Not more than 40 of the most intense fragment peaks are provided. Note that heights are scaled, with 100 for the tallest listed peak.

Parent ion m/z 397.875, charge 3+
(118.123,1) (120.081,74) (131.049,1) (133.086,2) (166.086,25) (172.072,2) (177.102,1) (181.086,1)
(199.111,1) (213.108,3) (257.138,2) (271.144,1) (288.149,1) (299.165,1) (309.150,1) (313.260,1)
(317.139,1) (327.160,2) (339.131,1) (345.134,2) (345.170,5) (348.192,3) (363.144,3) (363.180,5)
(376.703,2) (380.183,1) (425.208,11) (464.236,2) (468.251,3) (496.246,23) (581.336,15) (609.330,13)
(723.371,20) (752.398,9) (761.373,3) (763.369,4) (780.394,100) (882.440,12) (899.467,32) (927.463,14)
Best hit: RMHAINGFVF
ID confidence: secure, 99%
Lower-ranked matches: none
Mods: none; Chemical formula: C55H82N16O12S; Monoisotopic mass: 1190.6019 Da; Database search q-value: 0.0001; Protein match: Hephaestin (HEPH, Q9BQS7); Position in protein: 267-276; Protein's organism: Homo sapiens; Residues whose order the peaks leave open: R1-M2
Peak annotations:
* 120.081 = imm. F
* 166.086 = y_1
* 172.072 = internal-NG
* 213.108 = b_3²⁺
* 288.149 = b_2
* 425.208 = b_3
* 464.236 = b_8²⁺
* 468.251 = a_4
* 496.246 = b_4
* 581.336 = a_5
* 609.330 = b_5
* 723.371 = b_6
* 752.398 = a_7
* 763.369 = b_7-NH3
* 780.394 = b_7
* 899.467 = a_8
* 927.463 = b_8

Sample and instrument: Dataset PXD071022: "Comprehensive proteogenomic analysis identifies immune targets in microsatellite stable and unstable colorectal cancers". Sample organism: Homo sapiens. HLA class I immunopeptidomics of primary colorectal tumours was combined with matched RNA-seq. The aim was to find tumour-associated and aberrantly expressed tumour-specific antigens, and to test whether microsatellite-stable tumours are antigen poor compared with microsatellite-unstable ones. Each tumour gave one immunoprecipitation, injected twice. Recorded for this sample: material: primary tumor tissue (sigmoid colon); clinical group: colon adenocarcinoma; extract: HLA class I peptides (W6/32 immunoprecipitation). Sample preparation did not include digestion with a protease. The data come from Orbitrap Ascend.